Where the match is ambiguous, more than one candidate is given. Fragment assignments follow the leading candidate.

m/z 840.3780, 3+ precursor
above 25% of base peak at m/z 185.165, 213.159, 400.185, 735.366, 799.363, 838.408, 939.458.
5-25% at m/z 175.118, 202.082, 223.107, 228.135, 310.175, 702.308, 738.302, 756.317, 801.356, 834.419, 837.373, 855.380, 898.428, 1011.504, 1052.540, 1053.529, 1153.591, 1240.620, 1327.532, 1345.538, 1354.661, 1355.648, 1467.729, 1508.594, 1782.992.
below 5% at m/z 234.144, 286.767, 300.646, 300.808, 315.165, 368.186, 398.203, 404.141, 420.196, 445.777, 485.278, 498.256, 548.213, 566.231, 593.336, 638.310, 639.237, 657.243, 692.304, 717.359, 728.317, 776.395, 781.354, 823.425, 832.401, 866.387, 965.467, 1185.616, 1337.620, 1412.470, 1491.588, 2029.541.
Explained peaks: [(234.14, "y(2) +SK"), (498.26, "y(4) +TY"), (702.31, "y(6) +GM[+15.9949]"), (799.36, "y(7) +P"), (400.19, "y(7)^2"), (898.43, "y(8) +V"), (1011.50, "y(9) +L"), (657.24, "b(6)"), (756.32, "b(7) +V"), (855.38, "b(8) +V"), (1345.54, "b(14)"), (1508.59, "b(15) +Y"), (638.31, "y(6)-CH4SO"), (735.37, "y(7)-CH4SO"), (781.35, "y(7)-H2O"), (368.19, "y(7)-CH4SO^2"), (639.24, "b(6)-H2O"), (738.30, "b(7)-H2O"), (837.37, "b(8)-H2O"), (1327.53, "b(14)-H2O"), (223.11, "a(2)"), (728.32, "a(7)"), (202.08, "GGS internal")]
Proposed peptides:
1. SYGGYEVVGGSSDSYLVPGM[+15.9949]TYSK, high, 90%
Formula: C111H163N25O40S
Theoretical neutral mass: 2518.1210 Da
Matched intensity: 46%
Bond coverage: 10 of 23
Protein match: Corneodesmosin (CDSN, Q15517)
Protein positions: 292-315
Organism: Homo sapiens

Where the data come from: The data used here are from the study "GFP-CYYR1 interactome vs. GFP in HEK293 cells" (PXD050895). Taxon: Homo sapiens. The sample: strain: HEK293; material: cell lysate; extract: GFP-Trap affinity pull-down. Digestion protease: trypsin. Acquisition details: instrument Q Exactive HF-X, fragmentation HCD.